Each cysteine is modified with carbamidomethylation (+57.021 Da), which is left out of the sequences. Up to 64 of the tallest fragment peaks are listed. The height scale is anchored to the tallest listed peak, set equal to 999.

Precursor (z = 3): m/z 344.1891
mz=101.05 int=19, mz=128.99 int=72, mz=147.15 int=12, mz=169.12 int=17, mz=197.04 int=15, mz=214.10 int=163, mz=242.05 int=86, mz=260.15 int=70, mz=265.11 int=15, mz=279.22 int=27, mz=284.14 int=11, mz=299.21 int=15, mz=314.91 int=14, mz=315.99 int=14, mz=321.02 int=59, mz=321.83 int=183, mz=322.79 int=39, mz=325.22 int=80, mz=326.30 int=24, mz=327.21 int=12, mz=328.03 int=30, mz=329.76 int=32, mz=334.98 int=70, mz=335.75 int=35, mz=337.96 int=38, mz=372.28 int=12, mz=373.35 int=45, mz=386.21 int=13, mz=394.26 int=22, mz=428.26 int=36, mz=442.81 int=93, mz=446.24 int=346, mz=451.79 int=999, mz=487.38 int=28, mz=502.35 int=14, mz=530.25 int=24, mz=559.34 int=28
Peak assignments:
- 128.99: b2
- 242.05: y2-H2O
- 260.15: y2
- 325.22: y8^3+
- 329.76: b6^2+
- 373.35: y3
- 394.26: y6^2+
- 442.81: b8^2+ or y7-H2O^2+
- 451.79: y7^2+
- 487.38: y8^2+
Suggested sequence: GADREELLK
Estimated confidence: secure, 99%
Calculated monoisotopic mass: 1029.5455 Da | Mass error: -0.0 ppm | Intensity explained: 54% | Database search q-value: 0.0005 | From protein: UPF0223 protein YktA (yktA, Q45497) | Species: Bacillus subtilis

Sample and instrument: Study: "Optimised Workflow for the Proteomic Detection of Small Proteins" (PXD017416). The sample was prepared from Bacillus subtilis subsp. subtilis str. 168. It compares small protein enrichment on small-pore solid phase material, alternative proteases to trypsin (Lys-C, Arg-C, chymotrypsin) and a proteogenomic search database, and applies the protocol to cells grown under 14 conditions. Recorded for this sample: strain: 168 trp+; material: cells; extract: Lys-C digest; method: LTQ Orbitrap Elite, CID. enzyme=trypsin. Fragmentation was carried out by CID. Low-resolution MS/MS; allow 0.5 m/z on fragment masses.